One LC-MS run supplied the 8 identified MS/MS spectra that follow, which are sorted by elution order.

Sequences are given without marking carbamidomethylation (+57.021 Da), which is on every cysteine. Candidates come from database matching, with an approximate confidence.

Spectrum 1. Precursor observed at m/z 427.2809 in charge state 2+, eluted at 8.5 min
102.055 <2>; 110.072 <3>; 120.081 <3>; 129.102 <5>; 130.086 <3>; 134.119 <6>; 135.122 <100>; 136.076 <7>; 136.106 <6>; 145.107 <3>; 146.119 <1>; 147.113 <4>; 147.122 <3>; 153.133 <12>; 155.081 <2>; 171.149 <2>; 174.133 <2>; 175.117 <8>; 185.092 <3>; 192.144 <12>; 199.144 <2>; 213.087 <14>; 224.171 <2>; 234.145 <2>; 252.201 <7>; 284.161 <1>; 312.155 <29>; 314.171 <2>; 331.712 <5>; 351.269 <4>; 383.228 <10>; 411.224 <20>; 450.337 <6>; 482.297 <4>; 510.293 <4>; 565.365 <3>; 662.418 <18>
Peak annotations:
m/z 135.122: y1-H2O
m/z 312.155: int(PDV)
m/z 411.224: int(PDVV)
m/z 662.418: y6
m/z 192.144: b2
m/z 153.133: y1
m/z 175.117: b2-NH3
m/z 252.201: y2
m/z 136.106: y1-NH3
m/z 450.337: y4
m/z 331.712: y6^2
m/z 510.293: int(PDVVV)
m/z 351.269: y3
m/z 565.365: y5
m/z 314.171: int(DVV)
m/z 174.133: b2-H2O
Possible peptides:
  GK(+6.02)PDVVVK(+6.02)	secure, 99%
PTMs: a heavy SILAC label on K2 and a heavy SILAC label on K8
Molecular formula: C26[13C]12H68N10O11
Source protein: Acetyl-CoA acetyltransferase, mitochondrial (Acat1, Q8QZT1)
Neutral mass: 852.547 Da

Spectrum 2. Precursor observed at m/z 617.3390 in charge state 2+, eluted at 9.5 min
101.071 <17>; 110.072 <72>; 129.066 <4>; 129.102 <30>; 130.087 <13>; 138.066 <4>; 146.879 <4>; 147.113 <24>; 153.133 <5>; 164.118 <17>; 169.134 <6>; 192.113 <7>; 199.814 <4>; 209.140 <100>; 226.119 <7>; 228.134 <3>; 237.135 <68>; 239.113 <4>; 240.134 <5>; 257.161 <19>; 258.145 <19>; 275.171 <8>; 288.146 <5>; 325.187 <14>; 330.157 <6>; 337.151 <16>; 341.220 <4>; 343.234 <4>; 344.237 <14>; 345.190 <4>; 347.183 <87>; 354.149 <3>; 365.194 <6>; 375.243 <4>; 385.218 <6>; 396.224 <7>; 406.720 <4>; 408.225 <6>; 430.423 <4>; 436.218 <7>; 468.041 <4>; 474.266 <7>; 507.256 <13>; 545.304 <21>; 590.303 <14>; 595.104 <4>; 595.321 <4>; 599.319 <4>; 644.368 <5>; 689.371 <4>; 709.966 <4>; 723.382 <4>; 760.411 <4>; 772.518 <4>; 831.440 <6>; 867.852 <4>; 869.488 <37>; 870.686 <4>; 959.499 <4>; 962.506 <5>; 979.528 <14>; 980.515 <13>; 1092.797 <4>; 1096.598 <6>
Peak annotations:
m/z 209.140: a2
m/z 347.183: b3-H2O
m/z 110.072: imm H
m/z 237.135: b2
m/z 869.488: y8
m/z 129.102: y1-H2O
m/z 147.113: y1
m/z 545.304: y5
m/z 258.145: y2-NH3
m/z 257.161: y2-H2O
m/z 101.071: imm Q
m/z 590.303: b5
m/z 325.187: int(VQP)
m/z 980.515: y9-NH3
m/z 130.087: y1-NH3
m/z 275.171: y2
m/z 226.119: int(QP)
m/z 396.224: int(PQVA)
m/z 474.266: y4
m/z 365.194: b3
m/z 385.218: y3-H2O
m/z 831.440: b8
m/z 1096.598: y10
m/z 644.368: y6
m/z 959.499: b9
m/z 689.371: b6
m/z 760.411: b7
m/z 595.321: int(PQVAAQ)
m/z 345.190: b6^2
m/z 228.134: int(VQ)
Possible peptides:
  HVQPQVAAQQK	secure, 99%
PTMs: none
Molecular formula: C53H88N18O16
Source protein: Villin-1 (Vil1, Q62468)
Neutral mass: 1232.663 Da
Cleavage: one end was not made by the enzyme

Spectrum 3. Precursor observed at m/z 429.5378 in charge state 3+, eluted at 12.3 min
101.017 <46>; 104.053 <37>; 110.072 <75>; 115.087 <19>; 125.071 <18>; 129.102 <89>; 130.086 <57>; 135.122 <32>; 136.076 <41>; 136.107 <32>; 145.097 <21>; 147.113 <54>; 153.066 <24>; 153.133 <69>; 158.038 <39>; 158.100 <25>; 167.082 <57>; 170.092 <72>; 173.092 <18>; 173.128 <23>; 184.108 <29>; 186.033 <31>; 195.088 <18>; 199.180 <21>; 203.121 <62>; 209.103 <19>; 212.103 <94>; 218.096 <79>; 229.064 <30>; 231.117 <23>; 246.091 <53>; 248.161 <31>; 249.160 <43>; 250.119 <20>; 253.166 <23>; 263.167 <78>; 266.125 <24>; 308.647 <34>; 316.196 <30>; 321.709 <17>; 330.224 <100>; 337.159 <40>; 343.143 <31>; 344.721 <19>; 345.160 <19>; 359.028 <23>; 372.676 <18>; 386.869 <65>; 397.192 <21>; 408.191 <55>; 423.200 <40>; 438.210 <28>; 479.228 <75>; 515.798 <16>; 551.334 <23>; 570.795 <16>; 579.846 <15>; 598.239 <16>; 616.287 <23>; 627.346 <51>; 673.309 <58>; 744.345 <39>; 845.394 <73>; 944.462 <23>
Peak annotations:
m/z 212.103: b2
m/z 129.102: y1-H2O
m/z 110.072: imm H
m/z 479.228: y4
m/z 845.394: y8
m/z 673.309: y6
m/z 130.086: y1-NH3
m/z 408.191: y3
m/z 147.113: y1
m/z 337.159: y6^2
m/z 423.200: y8^2
m/z 744.345: y7
m/z 104.053: imm M
m/z 308.647: y5^2
m/z 343.143: b3
m/z 248.161: y2
m/z 184.108: a2
m/z 266.125: int(AGH)
m/z 944.462: y9
m/z 616.287: y5
m/z 345.160: int(NMV)
m/z 372.676: y7^2
Possible peptides:
  PNMVTAGHACTK	secure, 99%
PTMs: only the fixed ones
Molecular formula: C52H87N17O17S2
Source protein: Fructose-bisphosphate aldolase B (Aldob, Q91Y97)
Neutral mass: 1285.592 Da

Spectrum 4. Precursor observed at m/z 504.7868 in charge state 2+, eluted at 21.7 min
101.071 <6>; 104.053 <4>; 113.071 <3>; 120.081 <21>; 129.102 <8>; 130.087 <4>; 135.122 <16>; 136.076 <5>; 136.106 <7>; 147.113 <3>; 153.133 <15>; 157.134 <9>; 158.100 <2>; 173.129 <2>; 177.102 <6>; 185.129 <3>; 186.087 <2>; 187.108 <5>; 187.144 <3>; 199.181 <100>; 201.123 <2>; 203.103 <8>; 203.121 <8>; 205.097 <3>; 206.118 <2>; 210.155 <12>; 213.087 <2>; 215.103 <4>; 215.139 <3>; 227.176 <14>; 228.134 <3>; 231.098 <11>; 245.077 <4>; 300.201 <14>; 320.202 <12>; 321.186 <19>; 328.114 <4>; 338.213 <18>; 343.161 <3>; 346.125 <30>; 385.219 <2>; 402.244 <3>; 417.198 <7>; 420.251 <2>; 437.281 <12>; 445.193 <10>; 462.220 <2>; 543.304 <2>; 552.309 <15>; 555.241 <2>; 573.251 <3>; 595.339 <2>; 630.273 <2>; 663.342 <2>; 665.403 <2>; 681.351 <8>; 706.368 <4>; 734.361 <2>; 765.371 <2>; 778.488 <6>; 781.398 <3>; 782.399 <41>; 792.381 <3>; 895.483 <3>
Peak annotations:
m/z 199.181: a2
m/z 782.399: y7
m/z 346.125: int(TED)
m/z 321.186: y3-NH3
m/z 338.213: y3
m/z 135.122: y1-H2O
m/z 153.133: y1
m/z 552.309: y5
m/z 227.176: b2
m/z 437.281: y4
m/z 320.202: y3-H2O
m/z 210.155: y2
m/z 231.098: int(TE)
m/z 445.193: int(TEDV)
m/z 203.103: int(TE-CO)
m/z 681.351: y6
m/z 136.106: y1-NH3
m/z 101.071: imm Q
m/z 187.108: int(DV-CO)
m/z 215.103: int(DV)
m/z 328.114: int(TED-H2O)
m/z 245.077: int(ED)
m/z 215.139: int(IT)
m/z 343.161: int(DVQ)
m/z 895.483: y8
m/z 228.134: int(VQ)
m/z 187.144: int(IT-CO)
m/z 213.087: int(TE-H2O)
m/z 765.371: y7-NH3
m/z 420.251: y4-NH3
m/z 663.342: y6-H2O
m/z 186.087: int(QG)
Possible peptides:
  LITEDVQGK(+6.02)	secure, 99%
PTMs: a heavy SILAC label on K9
Molecular formula: C37[13C]6H75N11O16
Neutral mass: 1007.559 Da

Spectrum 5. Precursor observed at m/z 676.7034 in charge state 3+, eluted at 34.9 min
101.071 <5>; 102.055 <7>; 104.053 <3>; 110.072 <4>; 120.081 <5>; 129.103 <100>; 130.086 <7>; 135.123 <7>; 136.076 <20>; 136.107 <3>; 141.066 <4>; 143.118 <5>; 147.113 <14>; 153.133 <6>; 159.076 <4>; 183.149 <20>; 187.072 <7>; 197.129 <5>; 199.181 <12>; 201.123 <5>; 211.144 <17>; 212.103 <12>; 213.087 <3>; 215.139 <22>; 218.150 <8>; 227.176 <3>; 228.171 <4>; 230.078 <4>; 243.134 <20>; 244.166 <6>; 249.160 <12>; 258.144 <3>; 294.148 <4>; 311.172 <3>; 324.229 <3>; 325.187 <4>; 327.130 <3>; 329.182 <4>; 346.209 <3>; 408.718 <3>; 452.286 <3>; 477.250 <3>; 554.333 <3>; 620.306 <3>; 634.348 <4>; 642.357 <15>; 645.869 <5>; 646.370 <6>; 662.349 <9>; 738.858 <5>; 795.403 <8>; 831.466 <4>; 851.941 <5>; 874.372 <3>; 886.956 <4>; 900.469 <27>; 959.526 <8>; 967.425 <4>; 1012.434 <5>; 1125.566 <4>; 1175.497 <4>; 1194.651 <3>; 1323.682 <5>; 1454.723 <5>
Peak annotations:
m/z 129.103: y1-H2O
m/z 900.469: y15^2
m/z 211.144: b2-NH3
m/z 147.113: y1
m/z 795.403: y13^2
m/z 218.150: y2
m/z 130.086: y1-NH3
m/z 102.055: imm E
m/z 738.858: y12^2
m/z 851.941: y14^2
m/z 201.123: y2-NH3
m/z 101.071: imm Q
m/z 329.182: y3-NH3
m/z 228.171: b2
m/z 477.250: y4
m/z 324.229: int(PLL)
m/z 452.286: int(PLLQ)
m/z 346.209: y3
m/z 104.053: imm M
Possible peptides:
  VKPLLQVTRQEEEMQAK isolated at M+1	secure, 99%
PTMs: none
Molecular formula: C87H151N25O28S
Source protein: Myosin-11 (Myh11, O08638)
Neutral mass: 2027.088 Da (M+1 peak)

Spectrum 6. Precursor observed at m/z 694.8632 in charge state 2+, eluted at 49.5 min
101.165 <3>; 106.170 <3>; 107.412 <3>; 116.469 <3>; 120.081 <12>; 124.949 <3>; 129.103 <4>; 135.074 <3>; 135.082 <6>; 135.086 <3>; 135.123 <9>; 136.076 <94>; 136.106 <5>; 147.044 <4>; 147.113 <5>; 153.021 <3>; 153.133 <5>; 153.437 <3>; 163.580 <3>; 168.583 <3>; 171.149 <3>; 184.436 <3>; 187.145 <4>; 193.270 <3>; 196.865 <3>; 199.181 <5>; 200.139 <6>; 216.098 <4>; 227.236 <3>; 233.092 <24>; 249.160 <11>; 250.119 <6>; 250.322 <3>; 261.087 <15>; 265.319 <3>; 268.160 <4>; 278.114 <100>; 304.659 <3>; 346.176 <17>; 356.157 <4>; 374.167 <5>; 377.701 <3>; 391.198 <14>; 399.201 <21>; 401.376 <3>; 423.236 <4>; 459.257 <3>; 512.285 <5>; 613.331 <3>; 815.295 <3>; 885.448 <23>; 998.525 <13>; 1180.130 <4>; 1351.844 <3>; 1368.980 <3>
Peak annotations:
m/z 278.114: b2
m/z 136.076: imm Y
m/z 885.448: y8
m/z 399.201: y3
m/z 261.087: b2-NH3
m/z 391.198: b3
m/z 998.525: y9
m/z 135.123: y1-H2O
m/z 250.119: a2
m/z 136.106: y1-NH3
m/z 512.285: y4
m/z 374.167: int(GTNT)
m/z 153.133: y1
m/z 216.098: int(TN)
m/z 268.160: y2
m/z 613.331: y5
Possible peptides:
  YNILGTNTIMDK(+6.02)	secure, 99%
PTMs: a heavy SILAC label on K12
Molecular formula: C54[13C]6H99N15O20S
Source protein: Heterogeneous nuclear ribonucleoprotein U (Hnrnpu, Q8VEK3)
Neutral mass: 1387.712 Da

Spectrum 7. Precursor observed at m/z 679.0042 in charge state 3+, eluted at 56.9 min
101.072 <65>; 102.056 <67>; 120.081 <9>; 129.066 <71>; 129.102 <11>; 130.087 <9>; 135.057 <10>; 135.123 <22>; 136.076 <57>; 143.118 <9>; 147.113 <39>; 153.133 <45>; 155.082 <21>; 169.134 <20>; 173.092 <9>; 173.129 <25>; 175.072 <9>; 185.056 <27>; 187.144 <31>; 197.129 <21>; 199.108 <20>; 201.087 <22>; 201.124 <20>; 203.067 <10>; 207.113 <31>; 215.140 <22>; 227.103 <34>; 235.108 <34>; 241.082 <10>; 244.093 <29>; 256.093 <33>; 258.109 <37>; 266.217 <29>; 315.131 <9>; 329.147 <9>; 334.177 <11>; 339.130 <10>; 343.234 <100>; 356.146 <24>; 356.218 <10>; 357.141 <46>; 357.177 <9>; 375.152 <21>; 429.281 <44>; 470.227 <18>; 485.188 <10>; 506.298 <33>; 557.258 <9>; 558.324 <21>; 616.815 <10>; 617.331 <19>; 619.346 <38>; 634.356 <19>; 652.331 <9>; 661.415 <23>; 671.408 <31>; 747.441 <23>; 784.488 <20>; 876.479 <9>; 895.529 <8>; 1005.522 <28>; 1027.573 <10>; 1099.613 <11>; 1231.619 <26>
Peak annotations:
m/z 343.234: y3
m/z 102.056: imm E
m/z 101.072: imm Q
m/z 136.076: imm Y
m/z 357.141: b4-H2O
m/z 147.113: y1
m/z 256.093: b3-H2O
m/z 506.298: y4
m/z 1005.522: y8
m/z 185.056: b2-H2O
m/z 1231.619: y10
m/z 356.146: int(PEE)
m/z 747.441: y6
m/z 375.152: b4
m/z 634.356: y5
m/z 617.331: y5-NH3
m/z 470.227: b5-H2O
m/z 129.102: y1-H2O
m/z 203.067: b2
m/z 485.188: int(PEEE)
m/z 557.258: b6-H2O
m/z 130.087: y1-NH3
m/z 876.479: y7
m/z 175.072: a2
Possible peptides:
  DSATISLDPEEEIQYPVK isolated at M+1	secure, 99%
PTMs: none
Molecular formula: C89H140N20O34
Source protein: Protein-glutamine gamma-glutamyltransferase E (Tgm3, Q08189)
Neutral mass: 2033.991 Da (M+1 peak)

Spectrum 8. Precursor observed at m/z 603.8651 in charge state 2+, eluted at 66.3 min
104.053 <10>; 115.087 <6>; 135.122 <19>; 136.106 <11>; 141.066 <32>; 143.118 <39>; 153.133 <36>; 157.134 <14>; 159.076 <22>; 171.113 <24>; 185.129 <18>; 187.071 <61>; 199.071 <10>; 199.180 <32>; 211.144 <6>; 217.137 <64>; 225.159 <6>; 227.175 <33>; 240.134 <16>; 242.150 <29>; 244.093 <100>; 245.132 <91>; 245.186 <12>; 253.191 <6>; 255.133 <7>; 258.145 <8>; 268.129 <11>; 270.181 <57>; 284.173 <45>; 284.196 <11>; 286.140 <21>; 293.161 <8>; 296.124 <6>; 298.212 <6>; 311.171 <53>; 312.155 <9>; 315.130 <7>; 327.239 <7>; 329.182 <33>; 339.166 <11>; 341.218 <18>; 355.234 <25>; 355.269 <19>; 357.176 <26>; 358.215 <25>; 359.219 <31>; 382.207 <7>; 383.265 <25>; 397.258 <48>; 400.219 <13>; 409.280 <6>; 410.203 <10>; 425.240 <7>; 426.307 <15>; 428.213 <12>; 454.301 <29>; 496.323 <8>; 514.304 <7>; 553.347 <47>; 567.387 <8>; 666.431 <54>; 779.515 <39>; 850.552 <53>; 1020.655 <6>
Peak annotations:
m/z 244.093: b3
m/z 187.071: b2
m/z 270.181: int(LGV)
m/z 666.431: y6
m/z 850.552: y8
m/z 397.258: y3
m/z 553.347: y5
m/z 284.173: y2
m/z 779.515: y7
m/z 153.133: y1
m/z 329.182: a4
m/z 242.150: int(GLA)
m/z 357.176: b4
m/z 383.265: int(ILGV)
m/z 355.234: int(GLAI)
m/z 159.076: a2
m/z 286.140: int(DGL)
m/z 135.122: y1-H2O
m/z 400.219: a5
m/z 428.213: b5
m/z 284.196: int(ILG)
m/z 136.106: y1-NH3
m/z 339.166: b4-H2O
m/z 104.053: imm M
m/z 410.203: b5-H2O
m/z 496.323: y4
m/z 298.212: int(LAI)
m/z 1020.655: y10
Possible peptides:
  ADGLAILGVLMK(+6.02)	secure, 99%
PTMs: a heavy SILAC label on K12
Molecular formula: C48[13C]6H97N13O15S
Neutral mass: 1205.716 Da

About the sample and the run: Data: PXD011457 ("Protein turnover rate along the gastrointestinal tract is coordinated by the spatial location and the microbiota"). Sample: Mus musculus. The study measures protein turnover and expression of intestinal epithelial cell proteins in mice by in vivo stable isotope labelling over time. Five intestinal segments are compared, and germ-free mice are compared with conventionally raised mice. Sample details: treatment: germ-free. Digestion was done with trypsin. Spectra were acquired by HCD fragmentation.